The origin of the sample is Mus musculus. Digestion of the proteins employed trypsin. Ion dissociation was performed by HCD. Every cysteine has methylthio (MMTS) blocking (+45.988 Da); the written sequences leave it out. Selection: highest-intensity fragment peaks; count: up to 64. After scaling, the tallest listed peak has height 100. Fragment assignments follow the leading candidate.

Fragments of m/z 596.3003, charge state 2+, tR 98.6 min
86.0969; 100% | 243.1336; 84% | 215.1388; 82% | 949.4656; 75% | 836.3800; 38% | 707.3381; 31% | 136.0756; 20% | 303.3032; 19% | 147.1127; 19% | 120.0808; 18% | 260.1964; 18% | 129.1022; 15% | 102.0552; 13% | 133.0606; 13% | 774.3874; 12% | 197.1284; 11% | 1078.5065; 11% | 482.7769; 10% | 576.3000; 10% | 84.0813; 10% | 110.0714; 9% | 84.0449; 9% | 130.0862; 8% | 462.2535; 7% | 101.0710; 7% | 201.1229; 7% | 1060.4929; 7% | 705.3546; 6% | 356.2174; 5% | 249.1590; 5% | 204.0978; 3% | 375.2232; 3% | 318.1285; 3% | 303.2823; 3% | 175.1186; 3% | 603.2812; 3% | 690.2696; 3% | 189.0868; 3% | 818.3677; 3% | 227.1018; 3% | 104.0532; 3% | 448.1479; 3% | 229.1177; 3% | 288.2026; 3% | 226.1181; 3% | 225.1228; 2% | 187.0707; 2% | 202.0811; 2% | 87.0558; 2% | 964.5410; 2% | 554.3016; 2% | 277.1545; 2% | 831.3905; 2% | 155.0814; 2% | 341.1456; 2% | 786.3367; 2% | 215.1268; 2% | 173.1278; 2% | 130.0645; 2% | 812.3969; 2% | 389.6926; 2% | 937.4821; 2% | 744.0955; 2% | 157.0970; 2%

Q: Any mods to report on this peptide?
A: No.

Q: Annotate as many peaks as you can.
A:
84.0449 imm. E-18
84.0813 imm. K-17
86.0969 imm. L/I
87.0558 imm. N
102.0552 imm. E
104.0532 imm. M
129.1022 y1-18
130.0862 y1-17
147.1127 y1
201.1229 int(DL-28)
202.0811 int(NS)
215.1388 a2
225.1228 b2-18
229.1177 int(DL)
243.1336 b2
260.1964 y2
356.2174 b3
375.2232 y3
448.1479 int(MNSD)
462.2535 y4
576.3000 y5
707.3381 y6
818.3677 y7-18
836.3800 y7
949.4656 y8
1060.4929 y9-18
1078.5065 y9

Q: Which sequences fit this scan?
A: LELEMNSDLK
Reliability: 99%

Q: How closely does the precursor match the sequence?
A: By calculation the m/z is 596.2999, which means an error of +0.6 ppm.

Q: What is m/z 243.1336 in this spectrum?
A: Identity of m/z 243.1336: b2 - the first 2 residues (LE), charge 1+.

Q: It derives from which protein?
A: Small ribosomal subunit protein eS7 (Rps7, P62082), residues 28 to 37.

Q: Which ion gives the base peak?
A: Ion imm. L/I is the peak at m/z 86.0969: the immonium ion of leucine or isoleucine.